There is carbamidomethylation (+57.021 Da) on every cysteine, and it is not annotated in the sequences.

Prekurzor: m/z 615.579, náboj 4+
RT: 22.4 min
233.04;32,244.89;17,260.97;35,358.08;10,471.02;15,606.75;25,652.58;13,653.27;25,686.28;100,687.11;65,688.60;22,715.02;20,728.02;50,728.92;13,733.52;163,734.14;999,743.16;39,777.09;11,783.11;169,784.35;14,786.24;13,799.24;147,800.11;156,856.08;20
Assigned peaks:
a2+: 233.04
b2+: 260.97
y13++: 688.60
y21+++: 734.14
y22+++: 783.11
Plausible peptides:
* LFGSVTNHDIADALVAQGFKVEK, 90%
Chemical formula: C111H175N29O34
Calculated mass: 2458.2856 Da
Matched intensity: 58%
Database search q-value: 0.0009
Precursor neutral mass: 2458.287 Da

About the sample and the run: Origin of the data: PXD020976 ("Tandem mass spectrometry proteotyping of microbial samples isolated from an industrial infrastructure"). The protein sample was treated with trypsin for digestion. Instrument of acquisition: LTQ Orbitrap. Fragment m/z values are accurate only to about 0.5.